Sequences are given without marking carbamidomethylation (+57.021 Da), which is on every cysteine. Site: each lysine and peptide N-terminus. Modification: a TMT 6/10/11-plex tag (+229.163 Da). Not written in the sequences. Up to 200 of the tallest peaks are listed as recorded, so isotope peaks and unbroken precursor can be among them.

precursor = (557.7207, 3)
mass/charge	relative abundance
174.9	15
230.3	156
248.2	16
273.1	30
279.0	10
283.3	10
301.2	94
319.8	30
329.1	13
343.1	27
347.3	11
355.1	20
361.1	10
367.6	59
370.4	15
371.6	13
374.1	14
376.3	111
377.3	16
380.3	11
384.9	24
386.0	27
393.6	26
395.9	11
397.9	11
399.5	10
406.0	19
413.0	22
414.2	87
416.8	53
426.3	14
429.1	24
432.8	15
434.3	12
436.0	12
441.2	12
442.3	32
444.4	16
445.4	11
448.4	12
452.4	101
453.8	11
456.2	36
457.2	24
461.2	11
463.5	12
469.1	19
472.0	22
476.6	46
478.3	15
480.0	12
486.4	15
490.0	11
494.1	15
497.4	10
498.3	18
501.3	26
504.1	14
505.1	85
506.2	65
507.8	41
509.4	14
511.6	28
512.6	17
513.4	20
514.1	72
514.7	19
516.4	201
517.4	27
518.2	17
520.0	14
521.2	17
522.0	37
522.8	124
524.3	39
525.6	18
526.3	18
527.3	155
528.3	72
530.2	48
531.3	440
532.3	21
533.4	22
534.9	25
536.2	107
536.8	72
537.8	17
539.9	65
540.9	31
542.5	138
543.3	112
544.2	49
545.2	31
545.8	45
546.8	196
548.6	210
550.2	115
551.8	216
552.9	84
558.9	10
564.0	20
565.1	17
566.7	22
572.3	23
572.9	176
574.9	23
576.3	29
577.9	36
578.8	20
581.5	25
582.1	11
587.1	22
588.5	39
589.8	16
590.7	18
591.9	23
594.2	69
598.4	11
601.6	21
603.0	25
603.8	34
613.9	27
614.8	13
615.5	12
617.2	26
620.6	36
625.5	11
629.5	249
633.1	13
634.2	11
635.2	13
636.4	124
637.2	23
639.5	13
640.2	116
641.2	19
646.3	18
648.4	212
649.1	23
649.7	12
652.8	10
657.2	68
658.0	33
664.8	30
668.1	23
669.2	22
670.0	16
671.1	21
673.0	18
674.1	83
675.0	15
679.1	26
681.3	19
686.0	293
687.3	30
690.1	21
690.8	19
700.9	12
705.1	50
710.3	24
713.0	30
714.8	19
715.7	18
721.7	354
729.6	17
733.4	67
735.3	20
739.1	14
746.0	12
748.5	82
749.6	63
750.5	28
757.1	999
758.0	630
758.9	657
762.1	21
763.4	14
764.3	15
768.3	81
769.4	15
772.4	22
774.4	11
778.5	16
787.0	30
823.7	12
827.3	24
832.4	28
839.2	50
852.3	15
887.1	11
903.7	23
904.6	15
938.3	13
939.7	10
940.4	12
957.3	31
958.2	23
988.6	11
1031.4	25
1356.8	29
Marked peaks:
y(1) 376.3
y(4) 903.7
y(4)^2 452.4
y(5)^2 516.4
y(6)^2 572.9
y(7)^2 629.5
y(8)^2 686.0
b(1) 301.2
b(2) 414.2
b(3) 527.3
b(5) 768.3
b(8)^2 648.4
b(4) or b(8)-17^2 640.2
prec-18^3 551.8
y(1)+i 377.3
b(3)+i 528.3
b(5)+i 769.4
y(4)+i 904.6
Ranked matches:
1. ALLIQAVKK (0.99)
Chemical formula: C70[13C]12H146N15[15N]3O17
Theoretical neutral mass: 1670.1427 Da
Precursor mass error: -1.5 ppm
Explained intensity: 21%
Taxon: Mus musculus
Residues whose order the peaks leave open: A6-K8

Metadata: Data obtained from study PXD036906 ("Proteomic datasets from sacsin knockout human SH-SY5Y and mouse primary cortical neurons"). Material from Mus musculus was analysed. The protease here was trypsin. Peptide fragmentation: CID. Expect fragment mass errors of up to 0.5 m/z.